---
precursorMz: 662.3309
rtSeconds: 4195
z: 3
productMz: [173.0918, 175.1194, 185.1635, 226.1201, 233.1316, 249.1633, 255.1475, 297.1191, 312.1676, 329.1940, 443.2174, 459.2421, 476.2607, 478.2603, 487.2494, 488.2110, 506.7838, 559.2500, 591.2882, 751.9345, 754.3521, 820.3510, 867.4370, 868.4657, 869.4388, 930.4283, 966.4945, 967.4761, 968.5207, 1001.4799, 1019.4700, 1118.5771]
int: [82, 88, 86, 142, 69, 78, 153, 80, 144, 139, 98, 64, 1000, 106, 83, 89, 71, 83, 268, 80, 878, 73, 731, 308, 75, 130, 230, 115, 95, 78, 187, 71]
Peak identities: a2 173.0918, y1 175.1194, y2-NH3 255.1475, b3-H2O 297.1191, y3-NH3 312.1676, y3 329.1940, b4 443.2174, y4-NH3 459.2421, y4 476.2607, y5 591.2882, y6 754.3521, y7 867.4370, b9-H2O 930.4283, y8 966.4945, b10-H2O 1001.4799, b10 1019.4700
First choice: EANKPYSGTAVIYDFGPR (good)
Mods: none | Molecular formula: C90H133N23O28 | Calculated monoisotopic mass: 1983.9690 Da | Mass error: +0.9 ppm | Explained intensity: 73% | Cleavages seen: 8 of 17 | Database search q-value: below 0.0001 | Protein match: Phosphopentomutase (deoB, Q97RI6) | Position in protein: 134-151 | Protein's organism: Streptococcus pneumoniae | Order not shown by the fragments: E1-K4, P5-A10, G16-P17

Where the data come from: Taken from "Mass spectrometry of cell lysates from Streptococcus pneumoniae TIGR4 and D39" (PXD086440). Species listed for the study: Streptococcus pneumoniae TIGR4 and Streptococcus pneumoniae D39. Sample details: strain: TIGR4; genotype: wild type; material: cell lysate; extract: size-exclusion fractions 4-5, >10 kDa, SDS-PAGE band. The peptides come from proteins digested with trypsin. Data acquired on Q Exactive HF.